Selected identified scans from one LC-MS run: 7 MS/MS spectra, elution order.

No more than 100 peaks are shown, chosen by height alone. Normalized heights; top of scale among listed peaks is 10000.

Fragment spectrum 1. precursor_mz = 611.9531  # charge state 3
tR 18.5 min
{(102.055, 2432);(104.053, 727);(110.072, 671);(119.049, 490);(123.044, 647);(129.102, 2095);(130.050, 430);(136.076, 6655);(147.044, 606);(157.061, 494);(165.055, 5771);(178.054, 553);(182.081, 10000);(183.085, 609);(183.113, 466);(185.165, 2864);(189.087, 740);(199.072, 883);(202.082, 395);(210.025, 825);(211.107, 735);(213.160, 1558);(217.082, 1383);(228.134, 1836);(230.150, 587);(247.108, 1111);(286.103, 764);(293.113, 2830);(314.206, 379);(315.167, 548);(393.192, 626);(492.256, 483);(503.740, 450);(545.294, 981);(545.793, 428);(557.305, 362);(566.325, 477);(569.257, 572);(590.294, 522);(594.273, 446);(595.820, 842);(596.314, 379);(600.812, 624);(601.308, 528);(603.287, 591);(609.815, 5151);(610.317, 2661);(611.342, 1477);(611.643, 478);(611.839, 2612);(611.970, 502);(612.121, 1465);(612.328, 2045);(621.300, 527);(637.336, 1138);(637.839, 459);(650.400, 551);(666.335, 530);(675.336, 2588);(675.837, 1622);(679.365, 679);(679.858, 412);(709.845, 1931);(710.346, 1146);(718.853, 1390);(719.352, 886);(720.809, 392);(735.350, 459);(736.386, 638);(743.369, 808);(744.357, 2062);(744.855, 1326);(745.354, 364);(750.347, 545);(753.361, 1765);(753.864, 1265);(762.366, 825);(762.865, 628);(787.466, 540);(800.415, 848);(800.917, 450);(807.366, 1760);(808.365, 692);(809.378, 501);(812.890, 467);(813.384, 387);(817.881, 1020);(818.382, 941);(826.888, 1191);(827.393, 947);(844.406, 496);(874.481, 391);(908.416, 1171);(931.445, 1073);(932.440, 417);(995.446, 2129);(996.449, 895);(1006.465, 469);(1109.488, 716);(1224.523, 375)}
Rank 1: LVTKAHHSSQEMSSEY [very high, 99%]
Precursor mass error: +0.6 ppm
Annotated peaks: 182.081 = y1, 136.076 = Y immonium, 609.815 = b11++, 185.165 = a2, 293.113 = y2-H2O, 610.317 = b11++ M+1, 675.336 = b12++, 102.055 = E immonium, 709.845 = b13-H2O++, 753.361 = b14-H2O++, 675.837 = b12++ M+1, 213.160 = b2, 718.853 = b13++, 217.082 = int SE, 753.864 = b14-H2O++ M+1, 826.888 = b15++, 710.346 = b13-H2O++ M+1, 817.881 = b15-H2O++, 545.294 = b10++, 827.393 = b15++ M+1, 818.382 = b15-H2O++ M+1, 719.352 = b13++ M+1, 199.072 = int SE-H2O, 762.366 = b14++, 189.087 = int SE-CO, 104.053 = M immonium, 110.072 = H immonium, 762.865 = b14++ M+1, 600.812 = b11-H2O++, 183.085 = y1 M+1, 230.150 = int TK, 650.400 = b6, 666.335 = b12-H2O++, 545.793 = b10++ M+1, 314.206 = b3

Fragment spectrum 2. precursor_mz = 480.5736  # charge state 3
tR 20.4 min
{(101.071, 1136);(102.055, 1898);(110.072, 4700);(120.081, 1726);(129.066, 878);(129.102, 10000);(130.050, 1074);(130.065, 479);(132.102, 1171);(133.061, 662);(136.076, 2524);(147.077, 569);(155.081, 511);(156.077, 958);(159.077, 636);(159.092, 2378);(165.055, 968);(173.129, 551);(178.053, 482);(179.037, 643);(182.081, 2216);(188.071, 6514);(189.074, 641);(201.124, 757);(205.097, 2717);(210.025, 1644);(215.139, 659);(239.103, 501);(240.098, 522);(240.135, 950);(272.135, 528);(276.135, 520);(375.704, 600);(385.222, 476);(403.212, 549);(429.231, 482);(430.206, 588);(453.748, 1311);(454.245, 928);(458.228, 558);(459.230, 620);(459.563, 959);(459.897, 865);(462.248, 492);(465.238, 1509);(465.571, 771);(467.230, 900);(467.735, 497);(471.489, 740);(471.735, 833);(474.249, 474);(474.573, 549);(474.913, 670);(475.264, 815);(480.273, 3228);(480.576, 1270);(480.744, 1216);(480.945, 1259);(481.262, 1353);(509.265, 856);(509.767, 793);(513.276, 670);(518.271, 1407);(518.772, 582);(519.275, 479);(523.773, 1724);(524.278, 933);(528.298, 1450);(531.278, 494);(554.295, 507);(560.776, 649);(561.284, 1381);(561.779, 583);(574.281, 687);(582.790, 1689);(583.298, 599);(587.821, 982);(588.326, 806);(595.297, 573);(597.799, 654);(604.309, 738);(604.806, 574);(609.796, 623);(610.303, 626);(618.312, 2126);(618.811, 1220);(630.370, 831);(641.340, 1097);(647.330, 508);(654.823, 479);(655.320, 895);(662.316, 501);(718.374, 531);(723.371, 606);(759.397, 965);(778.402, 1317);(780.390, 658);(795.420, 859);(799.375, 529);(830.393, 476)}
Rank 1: RDIQQHKEEAW [very high, 99%]
Precursor mass error: +2.5 ppm
Annotated peaks: 110.072 = H immonium, 205.097 = y1, 159.092 = W immonium, 618.312 = b10++, 102.055 = E immonium, 582.790 = b9++, 518.271 = b8++, 778.402 = b6, 453.748 = b7++, 480.576 = prec+++, 618.811 = b10++ M+1, 101.071 = Q immonium, 641.340 = b5, 509.265 = b8-H2O++, 509.767 = b8-H2O++ M+1, 574.281 = b9-NH3++, 513.276 = b4, 610.303 = b10-NH3++ M+1, 609.796 = b10-NH3++, 518.772 = b8++ M+1, 458.228 = int KEEA, 474.573 = prec-H2O+++, 799.375 = y6, 272.135 = b2, 276.135 = y2, 662.316 = y5, 519.275 = b8++ M+2, 385.222 = b3

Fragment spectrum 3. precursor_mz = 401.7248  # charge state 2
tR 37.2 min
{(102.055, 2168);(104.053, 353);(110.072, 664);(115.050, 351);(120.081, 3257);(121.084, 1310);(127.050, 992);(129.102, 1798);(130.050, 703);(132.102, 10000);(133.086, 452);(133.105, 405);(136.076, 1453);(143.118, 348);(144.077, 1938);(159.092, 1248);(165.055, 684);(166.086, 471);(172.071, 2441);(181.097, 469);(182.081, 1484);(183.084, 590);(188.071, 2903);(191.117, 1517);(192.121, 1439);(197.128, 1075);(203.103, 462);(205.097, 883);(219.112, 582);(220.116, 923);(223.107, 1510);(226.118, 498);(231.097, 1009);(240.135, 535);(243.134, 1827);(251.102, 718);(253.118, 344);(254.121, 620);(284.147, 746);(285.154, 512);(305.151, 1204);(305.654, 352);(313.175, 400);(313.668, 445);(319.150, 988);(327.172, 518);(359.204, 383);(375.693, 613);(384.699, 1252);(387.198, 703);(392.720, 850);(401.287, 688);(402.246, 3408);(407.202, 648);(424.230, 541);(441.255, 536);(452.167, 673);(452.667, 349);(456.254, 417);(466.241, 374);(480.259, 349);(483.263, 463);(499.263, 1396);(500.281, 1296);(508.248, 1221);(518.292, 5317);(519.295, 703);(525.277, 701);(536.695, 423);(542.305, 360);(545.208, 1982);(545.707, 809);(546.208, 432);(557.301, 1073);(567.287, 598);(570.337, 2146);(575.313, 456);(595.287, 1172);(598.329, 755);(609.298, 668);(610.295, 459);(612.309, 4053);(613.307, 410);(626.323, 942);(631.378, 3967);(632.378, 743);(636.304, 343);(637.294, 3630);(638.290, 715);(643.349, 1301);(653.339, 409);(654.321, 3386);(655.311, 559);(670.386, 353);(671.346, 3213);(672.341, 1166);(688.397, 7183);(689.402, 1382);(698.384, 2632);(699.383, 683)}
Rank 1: NGLRTEL [very high, 99%]
Precursor mass error: +0.7 ppm
Annotated peaks: 132.102 = y1, 688.397 = y6, 518.292 = y4, 631.378 = y5, 654.321 = b6-NH3, 671.346 = b6, 172.071 = b2, 102.055 = E immonium, 144.077 = a2, 243.134 = y2-H2O, 689.402 = y6 M+1, 643.349 = a6, 500.281 = y4-H2O, 392.720 = prec-H2O++, 632.378 = y5 M+1, 387.198 = int RTE, 519.295 = y4 M+1, 525.277 = b5-NH3, 424.230 = b4-NH3, 441.255 = b4, 327.172 = b6-H2O++, 285.154 = b3, 653.339 = b6-H2O, 133.105 = y1 M+1, 542.305 = b5, 670.386 = y6-H2O

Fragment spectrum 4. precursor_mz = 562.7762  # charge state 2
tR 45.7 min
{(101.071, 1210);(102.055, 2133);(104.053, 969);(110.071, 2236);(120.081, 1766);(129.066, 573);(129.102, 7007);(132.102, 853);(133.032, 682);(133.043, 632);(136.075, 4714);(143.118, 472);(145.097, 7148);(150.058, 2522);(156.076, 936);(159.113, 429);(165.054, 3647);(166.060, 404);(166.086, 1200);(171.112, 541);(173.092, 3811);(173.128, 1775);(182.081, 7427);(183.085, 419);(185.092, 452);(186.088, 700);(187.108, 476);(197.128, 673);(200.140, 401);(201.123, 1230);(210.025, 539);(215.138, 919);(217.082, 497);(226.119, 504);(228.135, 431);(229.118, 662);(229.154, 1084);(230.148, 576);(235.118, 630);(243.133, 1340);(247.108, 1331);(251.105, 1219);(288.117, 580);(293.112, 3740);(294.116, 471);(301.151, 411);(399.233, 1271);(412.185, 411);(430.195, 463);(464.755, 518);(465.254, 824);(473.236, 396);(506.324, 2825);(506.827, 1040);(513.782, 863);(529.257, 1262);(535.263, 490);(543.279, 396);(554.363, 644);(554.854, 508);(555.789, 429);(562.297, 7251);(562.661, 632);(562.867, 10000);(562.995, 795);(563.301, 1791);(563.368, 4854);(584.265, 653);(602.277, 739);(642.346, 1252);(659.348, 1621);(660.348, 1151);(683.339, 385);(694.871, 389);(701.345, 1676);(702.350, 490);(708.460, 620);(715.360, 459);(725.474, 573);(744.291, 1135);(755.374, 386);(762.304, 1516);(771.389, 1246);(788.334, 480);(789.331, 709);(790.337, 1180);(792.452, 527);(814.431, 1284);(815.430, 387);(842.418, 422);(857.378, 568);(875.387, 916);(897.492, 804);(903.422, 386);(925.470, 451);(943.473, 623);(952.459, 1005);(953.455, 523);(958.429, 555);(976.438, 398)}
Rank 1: TADGKEVLEY [very high, 99%]
Precursor mass error: -1.7 ppm
Annotated peaks: 182.081 = y1, 145.097 = a2, 136.075 = Y immonium, 173.092 = b2, 293.112 = y2-H2O, 102.055 = E immonium, 701.345 = b7, 814.431 = b8, 952.459 = y8, 602.277 = b6, 584.265 = b6-H2O, 943.473 = b9, 288.117 = b3, 953.455 = y8 M+1, 702.350 = b7 M+1, 294.116 = y2-H2O M+1, 430.195 = int DGKE, 925.470 = b9-H2O, 183.085 = y1 M+1, 301.151 = int DGK, 473.236 = b5, 815.430 = b8 M+1, 683.339 = b7-H2O

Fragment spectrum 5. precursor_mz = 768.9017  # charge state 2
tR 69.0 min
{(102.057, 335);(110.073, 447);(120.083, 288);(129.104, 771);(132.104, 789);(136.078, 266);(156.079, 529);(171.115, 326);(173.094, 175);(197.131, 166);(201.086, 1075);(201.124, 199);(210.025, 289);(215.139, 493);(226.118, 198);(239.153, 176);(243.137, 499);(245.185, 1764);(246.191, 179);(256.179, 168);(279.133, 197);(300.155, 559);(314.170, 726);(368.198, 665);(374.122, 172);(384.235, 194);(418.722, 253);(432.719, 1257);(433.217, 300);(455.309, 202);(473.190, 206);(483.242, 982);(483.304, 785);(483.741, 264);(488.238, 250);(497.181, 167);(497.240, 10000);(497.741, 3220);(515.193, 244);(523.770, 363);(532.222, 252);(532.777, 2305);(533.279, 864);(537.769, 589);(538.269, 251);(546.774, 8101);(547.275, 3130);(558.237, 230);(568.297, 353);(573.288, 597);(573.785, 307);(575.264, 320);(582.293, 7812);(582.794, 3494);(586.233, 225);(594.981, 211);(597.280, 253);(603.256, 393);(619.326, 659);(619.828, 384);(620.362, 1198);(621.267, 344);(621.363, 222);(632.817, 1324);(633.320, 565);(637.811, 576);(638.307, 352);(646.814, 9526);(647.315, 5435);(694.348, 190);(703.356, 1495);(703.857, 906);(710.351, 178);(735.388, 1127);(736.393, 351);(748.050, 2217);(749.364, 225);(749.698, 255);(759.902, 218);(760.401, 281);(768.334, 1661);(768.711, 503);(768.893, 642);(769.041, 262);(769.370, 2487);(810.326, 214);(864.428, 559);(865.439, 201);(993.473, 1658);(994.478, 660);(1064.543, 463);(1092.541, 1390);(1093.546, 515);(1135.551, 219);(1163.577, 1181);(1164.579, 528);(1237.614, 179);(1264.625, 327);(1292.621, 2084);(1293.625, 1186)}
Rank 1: VRQVHDEEVAELL [very high, 99%]
Precursor mass error: -3.6 ppm
Annotated peaks: 497.240 = b8++, 646.814 = b11++, 546.774 = b9++, 582.293 = b10++, 647.315 = b11++ M+1, 582.794 = b10++ M+1, 497.741 = b8++ M+1, 547.275 = b9++ M+1, 1292.621 = b11, 245.185 = y2, 993.473 = b8, 703.356 = b12++, 1092.541 = b9, 432.719 = b7++, 620.362 = b5, 1293.625 = b11 M+1, 1163.577 = b10, 735.388 = b6, 201.086 = int AE, 703.857 = b12++ M+1, 132.104 = y1, 483.304 = b4, 314.170 = int AEL, 368.198 = b6++, 994.478 = b8 M+1, 573.288 = b10-H2O++, 537.769 = b9-H2O++, 637.811 = b11-H2O++, 300.155 = int EVA, 864.428 = b7, 1164.579 = b10 M+1, 1093.546 = b9 M+1, 1064.543 = a9, 110.073 = H immonium, 638.307 = b11-H2O++ M+1, 736.393 = b6 M+1, 1264.625 = a11, 573.785 = b10-H2O++ M+1, 433.217 = b7++ M+1, 760.401 = prec-H2O++ M+1, 538.269 = b9-H2O++ M+1, 488.238 = b8-H2O++, 621.363 = b5 M+1, 1135.551 = y10-H2O, 759.902 = prec-H2O++, 473.190 = int DEEV, 455.309 = a4, 865.439 = b7 M+1, 384.235 = b3, 694.348 = b12-H2O++, 246.191 = y2 M+1, 239.153 = b2-NH3, 256.179 = b2

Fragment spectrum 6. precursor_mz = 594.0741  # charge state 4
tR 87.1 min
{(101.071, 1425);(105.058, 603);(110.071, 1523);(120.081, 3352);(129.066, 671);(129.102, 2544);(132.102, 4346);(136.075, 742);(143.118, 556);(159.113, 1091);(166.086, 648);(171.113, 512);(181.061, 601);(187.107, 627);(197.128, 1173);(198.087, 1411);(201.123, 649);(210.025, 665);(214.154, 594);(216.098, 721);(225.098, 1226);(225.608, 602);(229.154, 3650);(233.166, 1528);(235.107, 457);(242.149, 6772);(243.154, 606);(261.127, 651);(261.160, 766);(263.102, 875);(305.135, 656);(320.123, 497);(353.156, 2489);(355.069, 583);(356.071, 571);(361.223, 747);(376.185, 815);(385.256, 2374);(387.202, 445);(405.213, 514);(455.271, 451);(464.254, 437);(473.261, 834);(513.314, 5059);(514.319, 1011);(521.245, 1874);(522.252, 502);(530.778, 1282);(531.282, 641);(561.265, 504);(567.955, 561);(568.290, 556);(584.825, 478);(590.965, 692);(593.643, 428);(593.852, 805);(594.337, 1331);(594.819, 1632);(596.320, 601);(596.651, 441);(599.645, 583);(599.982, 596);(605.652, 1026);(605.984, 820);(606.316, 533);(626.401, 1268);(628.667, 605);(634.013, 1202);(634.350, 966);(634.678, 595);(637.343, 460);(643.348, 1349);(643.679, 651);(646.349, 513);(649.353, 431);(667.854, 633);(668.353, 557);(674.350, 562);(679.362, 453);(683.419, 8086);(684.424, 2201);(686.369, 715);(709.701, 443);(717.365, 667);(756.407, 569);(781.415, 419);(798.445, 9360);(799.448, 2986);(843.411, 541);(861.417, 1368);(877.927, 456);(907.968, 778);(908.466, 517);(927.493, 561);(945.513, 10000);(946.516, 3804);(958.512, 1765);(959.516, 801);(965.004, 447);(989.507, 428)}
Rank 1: HSQPAPGSVKAPAKTEDLIQSVL [very high, 99%]
Precursor mass error: -1.1 ppm
Annotated peaks: 132.102 = y1, 353.156 = b3, 521.245 = b5, 110.071 = H immonium, 101.071 = Q immonium, 861.417 = b9, 643.348 = b19+++, 530.778 = b11++, 225.098 = b2, 605.652 = b18+++, 605.984 = b18+++ M+1, 907.968 = b18++, 643.679 = b19+++ M+1, 261.127 = b5++, 531.282 = b11++ M+1, 225.608 = b4++, 567.955 = b17+++, 568.290 = b17+++ M+1, 843.411 = b9-H2O, 606.316 = b18+++ M+2, 908.466 = b18++ M+1, 522.252 = b5 M+1, 989.507 = b10

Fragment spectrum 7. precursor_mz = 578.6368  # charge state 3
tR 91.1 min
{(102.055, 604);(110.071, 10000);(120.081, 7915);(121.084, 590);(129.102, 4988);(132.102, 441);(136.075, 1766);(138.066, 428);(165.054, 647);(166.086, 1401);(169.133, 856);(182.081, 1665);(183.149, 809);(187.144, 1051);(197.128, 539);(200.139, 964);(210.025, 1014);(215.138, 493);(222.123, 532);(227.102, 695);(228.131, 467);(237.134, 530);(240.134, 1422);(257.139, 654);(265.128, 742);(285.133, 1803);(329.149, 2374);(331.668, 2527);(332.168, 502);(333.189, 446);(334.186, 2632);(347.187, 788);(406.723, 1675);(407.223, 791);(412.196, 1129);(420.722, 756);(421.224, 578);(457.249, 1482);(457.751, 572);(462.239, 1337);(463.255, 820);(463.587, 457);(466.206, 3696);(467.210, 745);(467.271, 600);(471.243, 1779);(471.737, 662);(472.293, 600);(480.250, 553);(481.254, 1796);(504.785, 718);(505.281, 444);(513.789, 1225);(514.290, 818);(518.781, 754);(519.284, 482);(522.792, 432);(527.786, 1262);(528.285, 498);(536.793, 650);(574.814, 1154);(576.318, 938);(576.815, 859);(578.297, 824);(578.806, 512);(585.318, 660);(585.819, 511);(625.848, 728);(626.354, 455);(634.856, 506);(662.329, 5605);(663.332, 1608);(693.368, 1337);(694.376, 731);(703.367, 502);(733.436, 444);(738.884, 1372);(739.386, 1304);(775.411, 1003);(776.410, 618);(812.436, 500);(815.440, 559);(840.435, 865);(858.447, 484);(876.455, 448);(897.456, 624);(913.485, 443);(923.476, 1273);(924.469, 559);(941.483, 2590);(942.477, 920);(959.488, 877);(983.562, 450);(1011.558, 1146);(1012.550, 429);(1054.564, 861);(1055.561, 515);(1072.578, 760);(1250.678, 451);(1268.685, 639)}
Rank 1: EKARPEFTLPVHFY [very high, 99%]
Precursor mass error: -2.9 ppm
Annotated peaks: 110.071 = H immonium, 120.081 = F immonium, 662.329 = y5, 466.206 = y3, 334.186 = int PVH, 941.483 = b8-H2O, 331.668 = y5++, 329.149 = y2, 285.133 = int HF, 481.254 = int PVHF, 471.243 = b8-H2O++, 136.075 = Y immonium, 182.081 = y1, 663.332 = y5 M+1, 240.134 = b2-H2O, 738.884 = y12++, 693.368 = b6-H2O, 739.386 = y12++ M+1, 527.786 = b9-H2O++, 187.144 = int TL-CO, 775.411 = y6, 200.139 = int KA, 576.318 = b10-H2O++, 959.488 = b8, 840.435 = b7-H2O, 1054.564 = b9-H2O, 576.815 = b10-H2O++ M+1, 169.133 = int PV-CO, 347.187 = b6-H2O++, 1072.578 = b9, 420.722 = b7-H2O++, 467.210 = y3 M+1, 694.376 = b6-H2O M+1, 625.848 = b11-H2O++, 227.102 = int PE, 471.737 = b8-NH3++, 585.318 = b10++, 257.139 = int HF-CO, 536.793 = b9++, 1268.685 = b11, 776.410 = y6 M+1, 102.055 = a1, 467.271 = b4-H2O, 121.084 = F immonium M+1, 421.224 = b7-H2O++ M+1, 480.250 = b8++, 197.128 = int PV, 237.134 = int VH, 1055.561 = b9-H2O M+1, 585.819 = b10++ M+1, 634.856 = b11++, 703.367 = y11++, 332.168 = y5++ M+1, 528.285 = b9-H2O++ M+1, 215.138 = int TL, 858.447 = b7, 626.354 = b11-H2O++ M+1, 1250.678 = b11-H2O, 876.455 = y7

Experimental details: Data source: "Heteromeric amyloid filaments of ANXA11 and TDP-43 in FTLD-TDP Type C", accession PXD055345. Origin (species): Homo sapiens. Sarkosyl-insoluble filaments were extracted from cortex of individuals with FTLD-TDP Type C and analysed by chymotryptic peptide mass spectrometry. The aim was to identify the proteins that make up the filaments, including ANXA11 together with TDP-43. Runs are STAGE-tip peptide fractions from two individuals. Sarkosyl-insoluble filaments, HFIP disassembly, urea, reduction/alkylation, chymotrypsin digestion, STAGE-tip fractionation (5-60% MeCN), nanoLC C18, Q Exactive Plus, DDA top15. Sample conditions: material: prefrontal cortex, sarkosyl-insoluble filament extract; clinical group: FTLD-TDP type C; extract: sarkosyl-insoluble, chymotrypsin digest; fraction: 1. Protease for the digest: chymotrypsin. Instrument: Q Exactive Plus, HCD.